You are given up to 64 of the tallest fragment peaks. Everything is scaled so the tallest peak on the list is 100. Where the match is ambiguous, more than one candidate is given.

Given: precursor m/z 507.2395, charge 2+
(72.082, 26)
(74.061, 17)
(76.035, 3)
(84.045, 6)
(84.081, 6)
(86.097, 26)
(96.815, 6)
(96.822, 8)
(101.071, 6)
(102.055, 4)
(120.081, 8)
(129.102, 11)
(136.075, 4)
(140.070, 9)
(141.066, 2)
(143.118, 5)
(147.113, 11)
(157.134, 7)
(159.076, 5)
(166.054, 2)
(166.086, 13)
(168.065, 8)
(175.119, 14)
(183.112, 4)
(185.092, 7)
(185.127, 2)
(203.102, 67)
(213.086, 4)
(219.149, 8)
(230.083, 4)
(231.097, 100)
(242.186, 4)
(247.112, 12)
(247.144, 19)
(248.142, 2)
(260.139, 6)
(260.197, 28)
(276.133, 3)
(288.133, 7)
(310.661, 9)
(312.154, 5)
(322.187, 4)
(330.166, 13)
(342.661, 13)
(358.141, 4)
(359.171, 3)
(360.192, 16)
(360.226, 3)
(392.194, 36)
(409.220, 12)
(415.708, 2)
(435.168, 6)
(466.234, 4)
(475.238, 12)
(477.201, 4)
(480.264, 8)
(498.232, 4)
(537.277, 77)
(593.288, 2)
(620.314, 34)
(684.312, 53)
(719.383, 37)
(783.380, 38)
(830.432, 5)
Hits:
  TEVM(+15.99)GASFR 99%
PTMs: oxidation on M4
Elemental formula: C42H68N12O15S
Calculated mass: 1012.4648 Da
Error: -0.3 ppm
Intensity explained: 70%
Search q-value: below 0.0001
Residues whose order the peaks leave open: T1-E2, G5-A6
Assigned peaks: 231.10 [b2] | 537.28 [y5] | 203.10 [a2] | 684.31 [y6] | 783.38 [y7] | 719.38 [y7-CH4SO] | 392.19 [y7²⁺] | 620.31 [y6-CH4SO] | 72.08 [imm V] | 74.06 [a1] | 175.12 [y1] | 330.17 [b3] | 342.66 [y6²⁺] | 409.22 [y3] | 475.24 [p-CH4SO²⁺] | 247.11 [int VM(+15.99)] | 310.66 [y6-CH4SO²⁺] | 120.08 [imm F] | 260.14 [y5-H2O²⁺] | 84.05 [imm E-H2O] | 312.15 [b3-H2O] | 159.08 [int AS] | 213.09 [b2-H2O] | 477.20 [b4] | 102.06 [imm E] | 322.19 [y2] | 498.23 [p-H2O²⁺] | 141.07 [int AS-H2O]

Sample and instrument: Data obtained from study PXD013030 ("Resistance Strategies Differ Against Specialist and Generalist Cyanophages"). Sample details: organism: Synechococcus; treatment: cyanophage infection. The peptides result from digestion with trypsin. Instrument = Q Exactive; fragmentation = HCD.